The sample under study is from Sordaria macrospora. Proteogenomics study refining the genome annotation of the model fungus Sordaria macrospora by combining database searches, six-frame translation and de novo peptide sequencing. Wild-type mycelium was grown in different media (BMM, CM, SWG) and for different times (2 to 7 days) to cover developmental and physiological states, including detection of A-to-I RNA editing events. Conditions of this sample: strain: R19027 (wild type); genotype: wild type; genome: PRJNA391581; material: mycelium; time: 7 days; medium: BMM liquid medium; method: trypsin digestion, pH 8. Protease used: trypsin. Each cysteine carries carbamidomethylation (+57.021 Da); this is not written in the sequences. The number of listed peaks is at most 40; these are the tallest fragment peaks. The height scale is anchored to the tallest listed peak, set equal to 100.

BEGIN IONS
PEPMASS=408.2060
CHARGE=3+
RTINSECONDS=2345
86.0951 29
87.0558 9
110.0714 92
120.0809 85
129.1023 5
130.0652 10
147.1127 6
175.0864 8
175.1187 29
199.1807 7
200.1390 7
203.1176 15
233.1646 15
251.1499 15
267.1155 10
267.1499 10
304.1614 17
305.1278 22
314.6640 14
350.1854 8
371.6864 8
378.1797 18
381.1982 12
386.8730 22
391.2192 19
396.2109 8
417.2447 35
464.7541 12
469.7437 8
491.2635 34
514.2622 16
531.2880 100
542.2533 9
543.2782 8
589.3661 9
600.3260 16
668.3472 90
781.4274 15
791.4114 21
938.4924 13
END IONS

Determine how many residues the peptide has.
Number of residues: 9.

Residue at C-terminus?
R, that is, arginine.

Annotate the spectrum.
175.1187: y1, 304.1614: y2, 417.2447: y3, 531.2880: y4, 668.3472: y5, 781.4274: y6, 391.2192: y6^2, 464.7541: y7^2, 514.2622: y4-NH3, 378.1797: b3-CH4SO, 491.2635: b4-CH4SO, 267.1155: a2, 386.8730: p-CH4SO^3, 251.1499: int LH, 86.0951: imm. L/I, 87.0558: imm. N, 110.0714: imm. H, 120.0809: imm. F

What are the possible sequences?
1. M[+15.9949]FFLHNLER | 99%

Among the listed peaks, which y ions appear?
y1, y2, y3, y4, y5, y6 and y7.

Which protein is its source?
DNA-directed RNA polymerase subunit (SMACR_04320, A0A8S9A1U9), residues 1 to 9.